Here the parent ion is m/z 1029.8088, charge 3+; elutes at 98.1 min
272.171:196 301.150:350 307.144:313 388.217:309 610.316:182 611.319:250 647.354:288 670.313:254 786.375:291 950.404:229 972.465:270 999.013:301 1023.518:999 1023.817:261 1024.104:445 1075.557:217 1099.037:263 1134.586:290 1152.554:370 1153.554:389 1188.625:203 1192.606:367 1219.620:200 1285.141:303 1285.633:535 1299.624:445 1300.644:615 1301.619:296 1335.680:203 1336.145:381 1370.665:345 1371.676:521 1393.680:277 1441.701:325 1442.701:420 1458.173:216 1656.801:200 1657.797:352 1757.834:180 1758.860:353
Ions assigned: y2 (307.144) | y6 (647.354) | b17(2+) (950.404) | y18(2+) (999.013) | prec-H2O(3+) (1023.817) | y10 (1075.557) | y21(2+) (1134.586) | y11 (1188.625) | y24(2+) (1285.141) | y12-H2O (1285.633) | y25(2+) (1335.680)
Likeliest peptide: (ac)-MEDTGEDASIHRLEGTDLNSQVGGLIC(cam)K - 90%
Monoisotopic mass: 3086.4285 Da
Matched intensity: 24%
Backbone bonds with an ion: 8 of 27
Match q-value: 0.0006
Protein match: Pre-mRNA-splicing factor ATP-dependent RNA helicase PRP16 (Dhx38, G3HAH5)
Protein positions: 1-28
Species: Cricetulus griseus
Measured neutral mass: 3086.405 Da

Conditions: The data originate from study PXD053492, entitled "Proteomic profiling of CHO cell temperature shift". Sample source (organism): Cricetulus griseus. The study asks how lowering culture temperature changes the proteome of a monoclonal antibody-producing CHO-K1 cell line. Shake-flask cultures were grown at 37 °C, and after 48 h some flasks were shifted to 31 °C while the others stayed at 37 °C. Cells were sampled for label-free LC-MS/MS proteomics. Conditions of this sample: strain: CHO-K1 (monoclonal antibody producing); material: cells; medium: SFM-II; treatment: 37 °C (no shift). The sample was digested using trypsin. Acquired on Orbitrap Eclipse with HCD.